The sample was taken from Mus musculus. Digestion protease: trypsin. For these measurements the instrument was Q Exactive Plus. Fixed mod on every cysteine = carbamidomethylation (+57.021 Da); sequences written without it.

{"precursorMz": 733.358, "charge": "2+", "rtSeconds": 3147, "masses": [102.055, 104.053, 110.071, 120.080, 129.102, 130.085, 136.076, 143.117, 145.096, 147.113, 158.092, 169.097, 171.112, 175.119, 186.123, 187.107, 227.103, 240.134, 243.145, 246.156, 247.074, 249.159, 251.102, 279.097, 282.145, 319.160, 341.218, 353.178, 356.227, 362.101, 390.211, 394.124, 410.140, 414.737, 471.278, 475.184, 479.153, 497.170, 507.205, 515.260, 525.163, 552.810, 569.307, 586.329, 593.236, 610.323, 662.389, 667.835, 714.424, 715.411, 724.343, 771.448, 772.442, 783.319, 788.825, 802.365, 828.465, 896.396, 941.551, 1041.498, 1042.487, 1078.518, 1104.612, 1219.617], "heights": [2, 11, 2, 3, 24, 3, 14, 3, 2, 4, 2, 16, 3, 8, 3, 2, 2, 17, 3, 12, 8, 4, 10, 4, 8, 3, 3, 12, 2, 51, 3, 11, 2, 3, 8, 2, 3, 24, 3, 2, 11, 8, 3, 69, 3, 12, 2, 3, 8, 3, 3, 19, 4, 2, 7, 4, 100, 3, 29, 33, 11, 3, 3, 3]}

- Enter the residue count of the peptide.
  A total of 13 residues.

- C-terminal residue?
  R, that is, arginine.

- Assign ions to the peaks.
  104.053 imm(M), 136.076 imm(Y), 143.117 int. LG-CO, 158.092 y1-NH3, 171.112 int. LG, 175.119 y1, 186.123 int. GK, 243.145 int. GGK, 247.074 b2, 251.102 int. DY-CO, 279.097 int. DY, 356.227 int. LGGK, 362.101 b3, 390.211 y3, 394.124 int. DDY, 414.737 y8^2, 471.278 y9^2, 497.170 a4, 507.205 int. DDYL, 525.163 b4, 552.810 y10^2, 569.307 y5-NH3, 586.329 y5, 610.323 y11^2, 667.835 y12^2, 714.424 y6, 771.448 y7, 828.465 y8, 941.551 y9, 1104.612 y10

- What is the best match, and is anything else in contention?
  - MDDYLGGKPVQSR, 0.99

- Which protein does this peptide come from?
  Scinderin (Scin, Q60604), residues 85 to 97.

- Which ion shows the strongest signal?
  The peak at m/z 828.465 comes from y8, that is, the last 8 residues (GGKPVQSR), charge 1+.

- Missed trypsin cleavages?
  None present.

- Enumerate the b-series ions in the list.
  b2, b3 and b4.